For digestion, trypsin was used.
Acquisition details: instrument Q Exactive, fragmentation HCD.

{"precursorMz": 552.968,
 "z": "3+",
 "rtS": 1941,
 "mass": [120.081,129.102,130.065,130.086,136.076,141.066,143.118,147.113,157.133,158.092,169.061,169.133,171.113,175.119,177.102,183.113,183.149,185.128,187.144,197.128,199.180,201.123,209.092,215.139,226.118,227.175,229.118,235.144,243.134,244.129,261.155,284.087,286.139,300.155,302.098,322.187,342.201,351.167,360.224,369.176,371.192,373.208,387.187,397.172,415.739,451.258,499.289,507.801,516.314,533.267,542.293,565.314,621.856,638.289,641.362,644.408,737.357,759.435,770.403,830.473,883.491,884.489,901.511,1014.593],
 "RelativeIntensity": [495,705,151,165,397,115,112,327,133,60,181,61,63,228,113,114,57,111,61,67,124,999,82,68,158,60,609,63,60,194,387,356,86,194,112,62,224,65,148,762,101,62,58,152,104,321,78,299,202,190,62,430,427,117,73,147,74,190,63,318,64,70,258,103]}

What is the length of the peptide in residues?
16 amino acid residues.

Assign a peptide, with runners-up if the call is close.
EGDILDLAADKGVVNK, very high, 99%

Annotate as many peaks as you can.
147.11 → y1
261.16 → y2
360.22 → y3
516.31 → y5
644.41 → y6
759.44 → y7
830.47 → y8
415.74 → y8^2
901.51 → y9
451.26 → y9^2
1014.59 → y10
507.80 → y10^2
565.31 → y11^2
621.86 → y12^2
302.10 → b3
129.10 → y1-18
130.09 → y1-17
244.13 → y2-17
499.29 → y5-17
883.49 → y9-18
884.49 → y9-17
169.06 → b2-18
284.09 → b3-18
397.17 → b4-18
157.13 → int. LA-28
185.13 → int. LA
199.18 → int. IL-28
201.12 → int. DI-28
227.18 → int. IL
229.12 → int. DI
286.14 → int. GDI
300.16 → int. DLA
342.20 → int. DIL
371.19 → int. DLAA